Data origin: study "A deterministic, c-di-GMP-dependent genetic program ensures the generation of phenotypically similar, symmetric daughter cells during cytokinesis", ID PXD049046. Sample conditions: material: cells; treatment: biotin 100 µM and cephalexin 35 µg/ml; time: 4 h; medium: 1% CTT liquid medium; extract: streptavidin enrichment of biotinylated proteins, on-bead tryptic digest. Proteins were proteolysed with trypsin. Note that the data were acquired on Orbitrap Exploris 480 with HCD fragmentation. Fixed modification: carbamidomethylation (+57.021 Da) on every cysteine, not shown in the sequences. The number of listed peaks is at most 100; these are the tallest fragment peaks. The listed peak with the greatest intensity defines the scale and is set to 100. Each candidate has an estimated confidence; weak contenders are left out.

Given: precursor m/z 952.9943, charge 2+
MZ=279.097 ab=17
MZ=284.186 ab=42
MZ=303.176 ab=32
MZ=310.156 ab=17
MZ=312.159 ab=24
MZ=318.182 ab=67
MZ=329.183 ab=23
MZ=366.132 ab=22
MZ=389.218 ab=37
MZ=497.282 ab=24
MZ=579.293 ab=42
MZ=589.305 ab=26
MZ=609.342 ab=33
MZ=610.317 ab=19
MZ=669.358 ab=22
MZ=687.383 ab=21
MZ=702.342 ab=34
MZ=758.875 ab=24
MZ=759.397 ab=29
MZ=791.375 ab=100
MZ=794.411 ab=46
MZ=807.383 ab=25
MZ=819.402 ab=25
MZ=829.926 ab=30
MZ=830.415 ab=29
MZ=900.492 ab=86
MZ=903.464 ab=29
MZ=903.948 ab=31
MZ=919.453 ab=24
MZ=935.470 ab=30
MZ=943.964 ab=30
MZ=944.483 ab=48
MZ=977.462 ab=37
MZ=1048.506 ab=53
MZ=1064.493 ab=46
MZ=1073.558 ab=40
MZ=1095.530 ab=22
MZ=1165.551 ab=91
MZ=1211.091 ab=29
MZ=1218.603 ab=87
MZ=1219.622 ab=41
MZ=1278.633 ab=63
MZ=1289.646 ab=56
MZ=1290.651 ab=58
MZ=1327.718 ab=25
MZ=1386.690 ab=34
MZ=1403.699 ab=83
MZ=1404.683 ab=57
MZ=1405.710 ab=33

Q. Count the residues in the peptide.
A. 17 residues long.

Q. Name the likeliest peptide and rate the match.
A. {"VFAALNAGLEKPDFEQR": 0.99}

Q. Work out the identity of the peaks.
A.
791.375	y6
1218.603	y10
1403.699	y12
318.182	b3
1290.651	y11 isotope
1289.646	y11
1048.506	y8
944.483	precursor-NH3++
794.411	y14++
579.293	y4
389.218	b4
702.342	y12++
1386.690	y12-NH3
303.176	y2
829.926	y15++
903.464	y16++
919.453	y7
687.383	b7

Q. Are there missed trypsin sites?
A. It has none.

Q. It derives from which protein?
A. Protein-export membrane protein SecF (secF, A0AAE6KTR8), residues 181 to 197.